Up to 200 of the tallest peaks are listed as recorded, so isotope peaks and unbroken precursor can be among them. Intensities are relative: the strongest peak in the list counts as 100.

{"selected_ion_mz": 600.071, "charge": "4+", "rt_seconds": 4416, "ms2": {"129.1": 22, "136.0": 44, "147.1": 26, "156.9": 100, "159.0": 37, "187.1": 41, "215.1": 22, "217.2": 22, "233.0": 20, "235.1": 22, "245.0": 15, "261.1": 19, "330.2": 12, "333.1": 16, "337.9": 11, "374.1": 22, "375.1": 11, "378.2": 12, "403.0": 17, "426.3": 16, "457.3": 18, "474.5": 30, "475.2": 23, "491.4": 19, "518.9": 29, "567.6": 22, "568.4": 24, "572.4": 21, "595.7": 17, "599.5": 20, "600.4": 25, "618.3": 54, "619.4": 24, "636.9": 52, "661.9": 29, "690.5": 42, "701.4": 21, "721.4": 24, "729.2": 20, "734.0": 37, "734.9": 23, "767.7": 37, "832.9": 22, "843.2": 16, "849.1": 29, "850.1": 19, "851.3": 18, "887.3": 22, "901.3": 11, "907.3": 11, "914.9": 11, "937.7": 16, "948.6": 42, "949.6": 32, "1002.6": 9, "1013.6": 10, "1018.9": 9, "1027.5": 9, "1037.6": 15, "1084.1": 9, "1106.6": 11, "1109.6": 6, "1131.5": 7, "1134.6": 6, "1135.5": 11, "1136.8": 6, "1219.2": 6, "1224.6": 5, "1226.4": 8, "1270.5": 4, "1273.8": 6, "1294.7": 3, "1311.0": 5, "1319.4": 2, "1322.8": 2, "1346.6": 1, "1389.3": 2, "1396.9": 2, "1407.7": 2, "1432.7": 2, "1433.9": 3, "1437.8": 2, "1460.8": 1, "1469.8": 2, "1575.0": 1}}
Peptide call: LTPYLEDVSGGMWPVVHIQKK (firm)
PTMs: none
Molecular formula: C111H173N27O30S
Calculated mass: 2396.2562 Da
Intensity explained: 36%
Bond coverage: 10 of 20
From protein: HECT domain E3 ubiquitin protein ligase 4 (Hectd4, E9Q2E4)
Organism: Mus musculus
Measured neutral mass: 2396.255 Da
Stretches of unproven order: L1-T2, Y4-V8, G11-M12, V15-I18, Q19-K20
Ion assignments: y1-H2O = 129.1; Imm-Y = 136.0; y1 = 147.1; b3++ = 156.9; Imm-W = 159.0; a2 = 187.1; b2 = 215.1; y3 = 403.0; y7++ = 426.3; b4-H2O = 457.3; p-H2O++++ = 595.7; y11++ = 661.9; y12++ = 690.5; y13++ = 734.0; y8 = 948.6; y8 isotope = 949.6; y9 = 1134.6; y11 = 1322.8

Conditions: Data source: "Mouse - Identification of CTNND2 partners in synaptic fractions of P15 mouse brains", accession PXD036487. The biological material was derived from Mus musculus. Brain subcellular fractionation gave CHAPS-solubilised synaptic membranes; co-IP used anti-CTNND2 or IgG cross-linked to protein G magnetic beads; on-bead trypsin/LysC digestion; C18 StageTip desalting; LC-MS/MS on an Orbitrap Fusion. Recorded for this sample: strain: Swiss; material: brain synaptic membrane fraction; time: postnatal day 15. Protease for the digest: trypsin. For these measurements the instrument was Orbitrap Fusion and fragmentation was done by HCD. Fragment m/z values are accurate only to about 0.5.